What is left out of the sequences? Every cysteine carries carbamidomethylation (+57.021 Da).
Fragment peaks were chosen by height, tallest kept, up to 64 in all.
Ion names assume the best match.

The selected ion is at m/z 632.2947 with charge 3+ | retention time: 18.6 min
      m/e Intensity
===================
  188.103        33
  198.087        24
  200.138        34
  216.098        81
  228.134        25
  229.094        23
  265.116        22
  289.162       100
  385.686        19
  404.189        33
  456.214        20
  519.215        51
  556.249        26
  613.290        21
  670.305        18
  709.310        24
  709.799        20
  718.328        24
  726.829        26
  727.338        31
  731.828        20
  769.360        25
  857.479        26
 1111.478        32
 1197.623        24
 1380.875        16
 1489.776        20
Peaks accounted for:
| m/z | ion |
|---|---|
| 289.16 | y(2)+ |
| 216.10 | b(2)+ |
| 519.22 | y(4)+ |
| 200.14 | int NI-CO |
| 404.19 | y(3)+ |
| 188.10 | a(2)+ |
| 1111.48 | y(9)+ |
| 726.83 | y(12)++ |
| 556.25 | y(9)++ |
| 769.36 | y(6)+ |
| 228.13 | int NI |
| 718.33 | y(12)-NH3++ |
| 198.09 | b(2)-H2O+ |
| 229.09 | int NN |
Peptide matches:
* NTNINNINNNHIDDNR: good
PTMs: none
Calculated mass: 1893.8678 Da
Precursor error: -2.9 ppm
Bonds covered: 7 of 15
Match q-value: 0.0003
Neutral mass: 1893.862 Da
Order not shown by the fragments: N1-T2, N3-I4, N5-I7, H11-I12, N15-R16

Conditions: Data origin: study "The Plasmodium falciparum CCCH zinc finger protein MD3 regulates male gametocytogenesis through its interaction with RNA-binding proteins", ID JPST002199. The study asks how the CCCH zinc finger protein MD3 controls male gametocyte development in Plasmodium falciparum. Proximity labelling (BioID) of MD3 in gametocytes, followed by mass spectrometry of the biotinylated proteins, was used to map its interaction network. For digestion, trypsin was used. Fragment ions were generated by HCD.